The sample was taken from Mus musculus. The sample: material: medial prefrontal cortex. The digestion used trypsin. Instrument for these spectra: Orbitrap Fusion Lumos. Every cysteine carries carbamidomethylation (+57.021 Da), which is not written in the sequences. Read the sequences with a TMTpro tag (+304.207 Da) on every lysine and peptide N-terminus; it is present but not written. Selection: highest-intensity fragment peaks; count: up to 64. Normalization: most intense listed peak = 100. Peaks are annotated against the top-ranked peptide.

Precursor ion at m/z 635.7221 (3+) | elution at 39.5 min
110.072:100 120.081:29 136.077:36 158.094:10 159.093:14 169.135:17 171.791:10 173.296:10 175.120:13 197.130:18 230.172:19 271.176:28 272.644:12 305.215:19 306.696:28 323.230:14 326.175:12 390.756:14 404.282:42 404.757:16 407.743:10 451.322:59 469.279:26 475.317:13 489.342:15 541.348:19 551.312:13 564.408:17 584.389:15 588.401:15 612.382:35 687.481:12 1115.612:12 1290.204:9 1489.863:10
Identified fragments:
- imm H, 110.072
- imm Y, 136.077
- int(PV-CO), 169.135
- int(PV), 197.130
- b2++, 271.176
- whole tag, 305.215
- b3++, 306.696
- int(PVE), 326.175
- b1, 404.282
- b5++, 404.757
- y1, 451.322
- b6++, 469.279
- b2, 541.348
- y2, 564.408
- a3, 584.389
- b3, 612.382
Peptide candidates: {"VHAPVEYLQIK": 0.99}
Modified residues: only the fixed ones | Molecular formula: C77[13C]14H147N17[15N]4O22 | Mass error: +3.4 ppm | Matched intensity: 66% | Bonds covered: 7 of 10 | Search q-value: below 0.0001 | Measured neutral mass: 1904.144 Da